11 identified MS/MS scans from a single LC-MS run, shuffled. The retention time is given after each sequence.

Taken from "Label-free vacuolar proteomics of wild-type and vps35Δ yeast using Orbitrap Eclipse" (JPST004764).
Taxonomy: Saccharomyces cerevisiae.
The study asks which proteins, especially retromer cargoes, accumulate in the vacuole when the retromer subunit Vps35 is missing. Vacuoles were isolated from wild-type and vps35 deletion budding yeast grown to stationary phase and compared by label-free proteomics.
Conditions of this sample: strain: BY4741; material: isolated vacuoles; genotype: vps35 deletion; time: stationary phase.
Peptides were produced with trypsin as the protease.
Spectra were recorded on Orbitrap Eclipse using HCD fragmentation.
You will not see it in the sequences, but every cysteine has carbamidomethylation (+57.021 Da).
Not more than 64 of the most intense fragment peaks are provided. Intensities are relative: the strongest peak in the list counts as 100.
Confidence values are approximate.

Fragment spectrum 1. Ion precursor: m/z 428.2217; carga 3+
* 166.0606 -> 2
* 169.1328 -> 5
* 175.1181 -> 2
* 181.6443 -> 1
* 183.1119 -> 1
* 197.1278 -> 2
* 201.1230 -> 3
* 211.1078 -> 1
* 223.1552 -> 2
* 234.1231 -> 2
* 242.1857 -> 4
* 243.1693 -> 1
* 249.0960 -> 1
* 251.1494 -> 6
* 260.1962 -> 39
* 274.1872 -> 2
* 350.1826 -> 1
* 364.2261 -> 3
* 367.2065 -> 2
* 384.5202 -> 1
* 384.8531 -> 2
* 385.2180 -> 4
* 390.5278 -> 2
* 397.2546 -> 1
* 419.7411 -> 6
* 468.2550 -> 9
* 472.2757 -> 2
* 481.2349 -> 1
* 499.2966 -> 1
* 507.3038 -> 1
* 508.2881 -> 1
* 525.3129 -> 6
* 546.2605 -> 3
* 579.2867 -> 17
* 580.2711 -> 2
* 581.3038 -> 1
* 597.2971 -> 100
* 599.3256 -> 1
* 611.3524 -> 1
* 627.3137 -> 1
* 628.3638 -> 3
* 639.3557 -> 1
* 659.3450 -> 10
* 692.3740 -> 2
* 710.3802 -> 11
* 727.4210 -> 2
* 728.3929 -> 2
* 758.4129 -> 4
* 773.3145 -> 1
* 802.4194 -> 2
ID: LHTEYNQHIK [0.99]
Fragment matches: y2 at 260.1962; y3 at 397.2546; y4 at 525.3129; y5 at 639.3557; y6 at 802.4194; y9^3 at 390.5278; b2 at 251.1494; b4 at 481.2349; y2-18 at 242.1857; y2-17 at 243.1693; y4-18 at 507.3038; y4-17 at 508.2881; a2 at 223.1552
Apparently also in the isolation window: EVRPDIK, 2+, precursor 428.75. Ions: b3 at 385.2180; y4 at 472.2757; b5 at 597.2971; b6 at 710.3802
Retention time: 8.7 min

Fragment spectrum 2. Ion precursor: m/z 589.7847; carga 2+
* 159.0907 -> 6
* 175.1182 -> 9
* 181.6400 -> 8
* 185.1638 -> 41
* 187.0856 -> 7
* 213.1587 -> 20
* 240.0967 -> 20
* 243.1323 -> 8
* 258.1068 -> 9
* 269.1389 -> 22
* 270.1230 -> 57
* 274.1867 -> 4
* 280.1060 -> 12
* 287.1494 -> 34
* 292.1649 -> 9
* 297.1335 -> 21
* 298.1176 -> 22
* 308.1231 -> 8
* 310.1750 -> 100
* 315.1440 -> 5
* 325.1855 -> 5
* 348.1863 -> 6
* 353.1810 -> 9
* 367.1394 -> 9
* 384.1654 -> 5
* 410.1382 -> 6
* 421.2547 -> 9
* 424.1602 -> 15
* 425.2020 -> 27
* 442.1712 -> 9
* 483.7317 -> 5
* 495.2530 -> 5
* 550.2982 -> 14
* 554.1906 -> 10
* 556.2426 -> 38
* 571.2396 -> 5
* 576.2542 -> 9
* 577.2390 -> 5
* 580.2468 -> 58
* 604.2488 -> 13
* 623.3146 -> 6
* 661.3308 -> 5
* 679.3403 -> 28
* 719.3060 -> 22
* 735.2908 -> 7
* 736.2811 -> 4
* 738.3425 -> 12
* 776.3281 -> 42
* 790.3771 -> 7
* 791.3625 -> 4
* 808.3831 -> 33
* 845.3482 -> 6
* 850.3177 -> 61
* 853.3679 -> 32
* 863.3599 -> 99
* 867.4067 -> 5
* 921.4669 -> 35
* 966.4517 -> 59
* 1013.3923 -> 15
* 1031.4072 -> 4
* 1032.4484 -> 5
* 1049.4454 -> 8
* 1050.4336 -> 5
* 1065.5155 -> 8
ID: EQLEEEFVR [0.99]
Fragment matches: y1 at 175.1182; y2 at 274.1867; y3 at 421.2547; y4 at 550.2982; y5 at 679.3403; y6 at 808.3831; y7 at 921.4669; b2 at 258.1068; y5-18 at 661.3308; y6-18 at 790.3771; y6-17 at 791.3625; b2-18 at 240.0967; b3-18 at 353.1810
Retention time: 31.7 min

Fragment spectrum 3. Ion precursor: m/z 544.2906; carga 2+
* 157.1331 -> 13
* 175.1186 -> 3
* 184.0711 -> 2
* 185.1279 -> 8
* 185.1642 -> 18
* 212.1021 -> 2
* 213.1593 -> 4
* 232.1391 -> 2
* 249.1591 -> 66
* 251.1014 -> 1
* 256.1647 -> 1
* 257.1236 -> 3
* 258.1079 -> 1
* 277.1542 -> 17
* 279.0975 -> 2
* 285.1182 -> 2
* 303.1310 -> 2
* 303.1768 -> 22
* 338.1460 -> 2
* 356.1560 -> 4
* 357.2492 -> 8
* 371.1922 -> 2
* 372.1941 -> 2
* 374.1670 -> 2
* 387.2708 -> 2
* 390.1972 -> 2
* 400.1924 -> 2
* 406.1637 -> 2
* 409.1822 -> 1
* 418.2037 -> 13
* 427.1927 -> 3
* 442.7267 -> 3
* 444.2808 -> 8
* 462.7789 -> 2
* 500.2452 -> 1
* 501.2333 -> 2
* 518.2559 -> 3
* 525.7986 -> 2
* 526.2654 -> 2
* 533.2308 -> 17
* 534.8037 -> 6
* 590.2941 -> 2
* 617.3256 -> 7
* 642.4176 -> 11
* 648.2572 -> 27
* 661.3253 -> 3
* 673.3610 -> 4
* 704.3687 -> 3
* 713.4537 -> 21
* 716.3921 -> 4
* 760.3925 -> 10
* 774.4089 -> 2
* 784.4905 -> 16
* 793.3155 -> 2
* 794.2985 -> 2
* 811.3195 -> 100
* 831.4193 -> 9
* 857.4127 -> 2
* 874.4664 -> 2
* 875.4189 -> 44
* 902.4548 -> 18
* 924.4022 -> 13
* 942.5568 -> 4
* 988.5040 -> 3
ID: VIDSGNDLVR [0.95]
Fragment matches: y1 at 175.1186; y3 at 387.2708; y6 at 673.3610; y7 at 760.3925; y8 at 875.4189; y9 at 988.5040; b2 at 213.1593; y8-18 at 857.4127; a2 at 185.1642
Apparently also in the isolation window: ALADVVQQDK, 2+, precursor 543.79. Ions: b2 at 185.1279; b3 at 256.1647; b4 at 371.1922; y3 at 390.1972; y4 at 518.2559; y5 at 617.3256; y6 at 716.3921; y7 at 831.4193; y8 at 902.4548
Retention time: 21.3 min

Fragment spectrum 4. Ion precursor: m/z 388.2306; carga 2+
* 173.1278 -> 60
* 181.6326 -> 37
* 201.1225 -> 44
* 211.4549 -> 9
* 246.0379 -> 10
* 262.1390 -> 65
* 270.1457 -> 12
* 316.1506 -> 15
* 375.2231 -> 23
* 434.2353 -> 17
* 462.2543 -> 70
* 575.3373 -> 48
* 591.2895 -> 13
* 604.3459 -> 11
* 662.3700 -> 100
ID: LSISIDK [0.99]
Fragment matches: y2 at 262.1390; y3 at 375.2231; y4 at 462.2543; y5 at 575.3373; y6 at 662.3700; b2 at 201.1225; a2 at 173.1278; int SID at 316.1506
Retention time: 25.4 min

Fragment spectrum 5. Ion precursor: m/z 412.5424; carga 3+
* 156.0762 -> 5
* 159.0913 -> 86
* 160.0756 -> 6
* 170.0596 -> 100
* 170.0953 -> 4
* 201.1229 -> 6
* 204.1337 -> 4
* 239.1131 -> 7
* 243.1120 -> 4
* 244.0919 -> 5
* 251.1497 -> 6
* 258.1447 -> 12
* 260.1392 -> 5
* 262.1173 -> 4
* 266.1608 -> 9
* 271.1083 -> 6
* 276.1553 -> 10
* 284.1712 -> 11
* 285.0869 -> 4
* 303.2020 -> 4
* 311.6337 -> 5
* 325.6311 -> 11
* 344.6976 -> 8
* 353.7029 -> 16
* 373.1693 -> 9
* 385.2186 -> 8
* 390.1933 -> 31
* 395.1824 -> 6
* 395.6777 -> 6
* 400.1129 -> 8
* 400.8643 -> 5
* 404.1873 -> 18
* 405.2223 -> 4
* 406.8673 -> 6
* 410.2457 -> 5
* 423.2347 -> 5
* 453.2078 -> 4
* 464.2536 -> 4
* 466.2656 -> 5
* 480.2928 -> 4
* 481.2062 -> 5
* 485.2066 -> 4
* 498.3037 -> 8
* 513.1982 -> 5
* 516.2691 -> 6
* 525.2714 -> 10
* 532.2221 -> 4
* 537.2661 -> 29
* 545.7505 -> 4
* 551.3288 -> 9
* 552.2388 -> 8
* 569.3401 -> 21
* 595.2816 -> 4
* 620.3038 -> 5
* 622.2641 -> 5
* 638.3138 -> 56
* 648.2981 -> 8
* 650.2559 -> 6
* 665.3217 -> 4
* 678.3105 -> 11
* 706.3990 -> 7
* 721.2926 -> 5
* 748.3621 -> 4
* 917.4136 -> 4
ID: WDDLHALTHK [0.99]
Fragment matches: y2 at 284.1712; y3 at 385.2186; y4 at 498.3037; y5 at 569.3401; y6 at 706.3990; y6^2 at 353.7029; y7^2 at 410.2457; y9^2 at 525.2714; y2-18 at 266.1608; y4-18 at 480.2928; y5-18 at 551.3288; y6-18^2 at 344.6976; y9-18^2 at 516.2691; p-17^3 at 406.8673; int HALT at 423.2347; int DDLH at 481.2062; imm(W) at 159.0913
Retention time: 22.0 min

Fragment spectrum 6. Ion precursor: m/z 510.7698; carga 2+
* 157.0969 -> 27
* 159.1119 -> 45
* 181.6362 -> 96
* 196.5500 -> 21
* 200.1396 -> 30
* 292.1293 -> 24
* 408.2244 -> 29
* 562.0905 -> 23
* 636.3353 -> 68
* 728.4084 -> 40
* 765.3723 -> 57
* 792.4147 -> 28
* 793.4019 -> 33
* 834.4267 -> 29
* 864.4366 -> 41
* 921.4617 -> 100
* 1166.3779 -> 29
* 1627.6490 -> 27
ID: VGVEVEFGGK [0.99]
Fragment matches: y4 at 408.2244; y6 at 636.3353; y7 at 765.3723; y8 at 864.4366; y9 at 921.4617; b2 at 157.0969
Retention time: 30.2 min

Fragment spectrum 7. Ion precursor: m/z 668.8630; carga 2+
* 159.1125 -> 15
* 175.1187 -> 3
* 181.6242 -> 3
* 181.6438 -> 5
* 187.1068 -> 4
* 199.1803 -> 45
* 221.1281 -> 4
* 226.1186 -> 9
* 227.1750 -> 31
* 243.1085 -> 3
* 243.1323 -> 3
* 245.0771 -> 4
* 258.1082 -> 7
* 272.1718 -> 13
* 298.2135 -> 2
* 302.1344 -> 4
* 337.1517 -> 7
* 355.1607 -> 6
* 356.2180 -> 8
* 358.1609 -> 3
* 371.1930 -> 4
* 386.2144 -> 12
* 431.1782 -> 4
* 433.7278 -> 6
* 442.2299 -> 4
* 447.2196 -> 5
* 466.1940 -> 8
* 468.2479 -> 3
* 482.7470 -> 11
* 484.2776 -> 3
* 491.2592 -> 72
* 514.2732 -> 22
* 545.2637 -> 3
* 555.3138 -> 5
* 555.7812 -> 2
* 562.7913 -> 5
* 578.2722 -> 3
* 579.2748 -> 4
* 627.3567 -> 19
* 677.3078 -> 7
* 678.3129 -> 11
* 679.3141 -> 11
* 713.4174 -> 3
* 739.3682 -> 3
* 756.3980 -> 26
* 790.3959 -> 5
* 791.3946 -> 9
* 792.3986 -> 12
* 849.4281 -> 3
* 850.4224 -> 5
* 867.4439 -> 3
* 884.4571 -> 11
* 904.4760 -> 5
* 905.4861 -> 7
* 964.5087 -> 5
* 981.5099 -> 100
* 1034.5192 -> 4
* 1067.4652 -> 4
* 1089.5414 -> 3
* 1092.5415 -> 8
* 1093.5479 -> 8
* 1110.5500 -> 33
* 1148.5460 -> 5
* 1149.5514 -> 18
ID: LIEPQEIQNPR [0.99]
Fragment matches: y1 at 175.1187; y2 at 272.1718; y3 at 386.2144; y4 at 514.2732; y5 at 627.3567; y6 at 756.3980; y7 at 884.4571; y8 at 981.5099; y8^2 at 491.2592; y9 at 1110.5500; y9^2 at 555.7812; b2 at 227.1750; b3 at 356.2180; y6-17 at 739.3682; y7-18^2 at 433.7278; y8-17^2 at 482.7470; y9-18 at 1092.5415; a2 at 199.1803; int PQ at 226.1186; int QN at 243.1085; int IE at 243.1323; int QE at 258.1082; int EPQ-18 at 337.1517; int EPQ at 355.1607; int QEI at 371.1930; int IEPQ at 468.2479; y9-18+i at 1093.5479
Retention time: 27.8 min

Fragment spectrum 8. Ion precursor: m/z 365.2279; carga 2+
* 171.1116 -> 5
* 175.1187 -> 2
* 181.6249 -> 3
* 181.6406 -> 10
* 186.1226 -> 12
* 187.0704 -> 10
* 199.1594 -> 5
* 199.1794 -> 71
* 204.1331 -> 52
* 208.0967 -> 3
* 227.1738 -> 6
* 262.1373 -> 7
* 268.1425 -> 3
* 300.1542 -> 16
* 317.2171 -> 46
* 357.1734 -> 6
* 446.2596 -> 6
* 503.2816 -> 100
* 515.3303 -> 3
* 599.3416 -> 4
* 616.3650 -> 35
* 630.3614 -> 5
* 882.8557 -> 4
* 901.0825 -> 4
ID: LIGELGK [0.99]
Fragment matches: y2 at 204.1331; y3 at 317.2171; y4 at 446.2596; y5 at 503.2816; y6 at 616.3650; b2 at 227.1738; y2-18 at 186.1226; y6-17 at 599.3416; a2 at 199.1794; int IG at 171.1116; int GE at 187.0704; int IGE at 300.1542; int GELG at 357.1734
Retention time: 20.9 min

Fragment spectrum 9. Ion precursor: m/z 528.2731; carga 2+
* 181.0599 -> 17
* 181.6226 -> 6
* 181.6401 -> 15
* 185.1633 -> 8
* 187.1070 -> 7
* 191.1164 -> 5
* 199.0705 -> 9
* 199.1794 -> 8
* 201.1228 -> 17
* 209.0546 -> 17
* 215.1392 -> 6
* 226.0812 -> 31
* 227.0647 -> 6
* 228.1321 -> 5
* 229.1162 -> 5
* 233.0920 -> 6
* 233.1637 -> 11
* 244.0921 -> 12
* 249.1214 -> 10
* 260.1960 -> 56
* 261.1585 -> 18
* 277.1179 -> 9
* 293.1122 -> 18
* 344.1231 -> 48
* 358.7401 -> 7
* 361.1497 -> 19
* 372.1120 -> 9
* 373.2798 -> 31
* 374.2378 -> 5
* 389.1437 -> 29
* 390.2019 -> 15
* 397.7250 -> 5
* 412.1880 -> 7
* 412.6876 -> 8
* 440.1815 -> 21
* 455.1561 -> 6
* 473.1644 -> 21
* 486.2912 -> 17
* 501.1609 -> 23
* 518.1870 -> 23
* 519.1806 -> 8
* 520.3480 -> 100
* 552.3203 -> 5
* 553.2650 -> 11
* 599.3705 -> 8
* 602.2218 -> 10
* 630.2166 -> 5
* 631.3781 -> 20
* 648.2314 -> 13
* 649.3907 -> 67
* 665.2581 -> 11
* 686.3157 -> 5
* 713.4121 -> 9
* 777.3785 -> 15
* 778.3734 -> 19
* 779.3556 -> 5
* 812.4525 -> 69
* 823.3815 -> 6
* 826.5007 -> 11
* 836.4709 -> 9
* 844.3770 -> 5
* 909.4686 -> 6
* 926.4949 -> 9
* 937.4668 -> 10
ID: ENYEFLIK [0.99]
Fragment matches: y2 at 260.1960; y3 at 373.2798; y4 at 520.3480; y5 at 649.3907; y6 at 812.4525; y7 at 926.4949; b2 at 244.0921; y5-18 at 631.3781; y6-18^2 at 397.7250; y7-17 at 909.4686; b2-18 at 226.0812; b2-17 at 227.0647; b3-18 at 389.1437; b4-18 at 518.1870; b5-18 at 665.2581; int FL-28 at 233.1637; int EF-28 at 249.1214; int FL at 261.1585; int EF at 277.1179; int YE at 293.1122; int EFL at 390.2019; int YEF at 440.1815; int YEFL at 553.2650
Retention time: 40.2 min

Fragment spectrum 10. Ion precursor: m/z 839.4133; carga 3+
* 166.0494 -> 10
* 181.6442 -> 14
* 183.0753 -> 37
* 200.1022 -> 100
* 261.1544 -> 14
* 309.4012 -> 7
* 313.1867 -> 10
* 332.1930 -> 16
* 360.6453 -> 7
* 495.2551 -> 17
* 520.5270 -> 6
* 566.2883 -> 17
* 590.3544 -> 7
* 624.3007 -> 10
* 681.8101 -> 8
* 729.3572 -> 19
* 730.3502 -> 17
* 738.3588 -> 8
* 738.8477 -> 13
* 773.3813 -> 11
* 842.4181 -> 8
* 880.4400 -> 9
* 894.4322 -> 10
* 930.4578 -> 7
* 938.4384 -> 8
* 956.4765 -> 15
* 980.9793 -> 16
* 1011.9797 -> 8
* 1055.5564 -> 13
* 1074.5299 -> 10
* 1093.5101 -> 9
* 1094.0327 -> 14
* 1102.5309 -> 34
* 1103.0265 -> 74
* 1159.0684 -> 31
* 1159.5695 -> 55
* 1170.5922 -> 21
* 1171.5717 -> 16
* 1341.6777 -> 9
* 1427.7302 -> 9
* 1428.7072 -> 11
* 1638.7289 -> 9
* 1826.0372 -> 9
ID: AQIGWTTHGHSAVDVNIYAYANK [0.99]
Fragment matches: y2 at 261.1544; y3 at 332.1930; y4 at 495.2551; y5 at 566.2883; y6 at 729.3572; y8 at 956.4765; y9 at 1055.5564; y10 at 1170.5922; y13 at 1427.7302; y17^2 at 930.4578; y18^2 at 980.9793; y20^2 at 1102.5309; y21^2 at 1159.0684; b2 at 200.1022; b3 at 313.1867; b12^2 at 624.3007; b17^2 at 894.4322; y20-18^2 at 1093.5101; y20-17^2 at 1094.0327; b2-17 at 183.0753; y20^2+i at 1103.0265; y21^2+i at 1159.5695
Retention time: 42.6 min

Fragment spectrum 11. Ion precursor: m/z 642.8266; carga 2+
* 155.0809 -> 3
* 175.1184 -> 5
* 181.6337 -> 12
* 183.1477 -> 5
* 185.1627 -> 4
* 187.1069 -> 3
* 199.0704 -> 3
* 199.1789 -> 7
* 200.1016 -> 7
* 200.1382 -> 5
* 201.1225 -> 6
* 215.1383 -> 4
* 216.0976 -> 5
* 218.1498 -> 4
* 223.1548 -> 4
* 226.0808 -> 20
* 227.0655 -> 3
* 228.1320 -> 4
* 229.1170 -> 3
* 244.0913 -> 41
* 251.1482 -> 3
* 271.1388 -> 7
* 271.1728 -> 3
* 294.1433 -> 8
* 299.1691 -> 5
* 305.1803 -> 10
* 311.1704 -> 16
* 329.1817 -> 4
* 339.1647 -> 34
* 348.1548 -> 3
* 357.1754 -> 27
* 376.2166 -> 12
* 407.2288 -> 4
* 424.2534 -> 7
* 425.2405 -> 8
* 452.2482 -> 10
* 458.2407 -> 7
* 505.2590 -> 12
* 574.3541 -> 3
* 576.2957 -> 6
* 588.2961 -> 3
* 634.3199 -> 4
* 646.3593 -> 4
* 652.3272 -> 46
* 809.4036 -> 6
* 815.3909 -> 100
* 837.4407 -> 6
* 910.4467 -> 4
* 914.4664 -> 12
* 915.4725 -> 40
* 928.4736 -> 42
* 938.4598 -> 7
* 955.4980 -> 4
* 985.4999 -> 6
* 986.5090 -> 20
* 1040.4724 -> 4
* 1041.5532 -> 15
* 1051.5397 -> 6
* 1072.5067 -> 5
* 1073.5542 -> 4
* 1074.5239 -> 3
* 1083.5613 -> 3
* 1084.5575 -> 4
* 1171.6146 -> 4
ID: ENLLYFEASAK [0.99]
Fragment matches: y2 at 218.1498; y3 at 305.1803; y4 at 376.2166; y5 at 505.2590; y6 at 652.3272; y7 at 815.3909; y8 at 928.4736; y9 at 1041.5532; b2 at 244.0913; b3 at 357.1754; y2-18 at 200.1382; y2-17 at 201.1225; b2-18 at 226.0808; b2-17 at 227.0655; b3-18 at 339.1647; b4-18 at 452.2482; a2 at 216.0976; a3 at 329.1817; int NL at 228.1320; int FEA at 348.1548
Retention time: 42.4 min